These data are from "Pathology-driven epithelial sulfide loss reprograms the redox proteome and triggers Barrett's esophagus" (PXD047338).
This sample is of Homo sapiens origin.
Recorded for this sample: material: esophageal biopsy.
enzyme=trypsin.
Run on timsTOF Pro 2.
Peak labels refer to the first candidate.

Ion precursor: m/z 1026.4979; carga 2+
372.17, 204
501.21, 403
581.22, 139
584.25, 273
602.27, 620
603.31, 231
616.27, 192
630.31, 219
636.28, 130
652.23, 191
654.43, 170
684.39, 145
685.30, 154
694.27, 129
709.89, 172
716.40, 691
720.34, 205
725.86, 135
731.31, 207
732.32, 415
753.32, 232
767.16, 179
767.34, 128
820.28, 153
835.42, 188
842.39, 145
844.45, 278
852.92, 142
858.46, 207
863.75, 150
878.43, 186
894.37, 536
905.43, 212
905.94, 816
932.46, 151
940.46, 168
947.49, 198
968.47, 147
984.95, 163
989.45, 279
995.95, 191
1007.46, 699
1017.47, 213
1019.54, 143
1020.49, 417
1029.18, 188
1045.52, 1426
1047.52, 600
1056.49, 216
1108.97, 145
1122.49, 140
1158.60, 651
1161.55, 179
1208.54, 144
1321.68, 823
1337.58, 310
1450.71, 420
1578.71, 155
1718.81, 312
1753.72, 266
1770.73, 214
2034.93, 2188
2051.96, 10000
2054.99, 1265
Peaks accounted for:
1045.52,y9+
1321.68,y11+
1007.46,b8+
716.40,y6+
1158.60,y10+
602.27,b5+
894.37,b7+
1450.71,y12+
501.21,b4+
989.45,b8-H2O+
844.45,y7+
584.25,b5-H2O+
603.31,y5+
1017.47,precursor-H2O++
905.43,y15++
731.31,b6+
372.17,b3+
1578.71,b13+
1208.54,b10+
725.86,y12++
Sequence: LEEETEYLNSQLEDAIR
Probability correct: 0.99
Alternative assignments: n/a
Elemental formula: C87H138N22O35 | Theoretical neutral mass: 2050.9695 Da | Intensity explained: 28% | Cleavages seen: 11 of 16 | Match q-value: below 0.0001 | Species: Homo sapiens | Precursor neutral mass: 2050.981 Da